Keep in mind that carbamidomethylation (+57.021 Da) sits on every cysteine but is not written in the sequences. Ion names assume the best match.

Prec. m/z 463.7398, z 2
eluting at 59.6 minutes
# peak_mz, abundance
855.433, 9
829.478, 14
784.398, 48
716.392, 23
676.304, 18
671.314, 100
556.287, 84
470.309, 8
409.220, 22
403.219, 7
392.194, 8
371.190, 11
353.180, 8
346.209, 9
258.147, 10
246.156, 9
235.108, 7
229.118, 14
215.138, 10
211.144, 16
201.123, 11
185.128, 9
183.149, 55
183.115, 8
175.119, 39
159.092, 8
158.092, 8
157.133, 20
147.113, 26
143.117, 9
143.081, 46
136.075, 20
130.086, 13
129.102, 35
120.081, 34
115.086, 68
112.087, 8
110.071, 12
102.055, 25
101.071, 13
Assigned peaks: y1 = 175.119 | y2 = 246.156 | y3 = 409.220 | y4 = 556.287 | y5 = 671.314 | y6 = 784.398 | y7 = 855.433 | b2 = 143.081 | b4 = 371.190 | y1-NH3 = 158.092 | y3-NH3 = 392.194 | b4-H2O = 353.180 | a2 = 115.086 | internal AL-CO = 157.133 | internal AL = 185.128 | internal LD-CO = 201.123 | internal LD = 229.118 | internal YA = 235.108 | R-NH3 immonium = 112.087 | F immonium = 120.081 | Y immonium = 136.075
Best hit: AALDFYAR
Certainty: near certain
Elemental formula: C43H63N11O12; Calculated monoisotopic mass: 925.4658 Da; Explained intensity: 65%; Cleavages seen: 7 of 7; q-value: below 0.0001; Protein: VOC domain-containing protein (Rmet_2982, Q1LJ21); Neutral mass: 925.465 Da

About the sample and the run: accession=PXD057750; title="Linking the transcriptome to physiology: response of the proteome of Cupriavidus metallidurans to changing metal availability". This one is from Cupriavidus metallidurans CH34. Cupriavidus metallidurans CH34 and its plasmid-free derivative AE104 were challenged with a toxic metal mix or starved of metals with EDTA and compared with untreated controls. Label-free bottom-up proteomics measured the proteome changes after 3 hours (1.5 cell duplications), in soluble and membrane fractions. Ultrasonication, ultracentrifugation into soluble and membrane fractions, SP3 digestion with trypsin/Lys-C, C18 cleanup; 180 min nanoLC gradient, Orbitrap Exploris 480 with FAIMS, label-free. Recorded for this sample: medium: Tris-buffered mineral salt medium with sodium gluconate. The digest was prepared with trypsin. Run on Orbitrap Exploris 480, fragmented with HCD.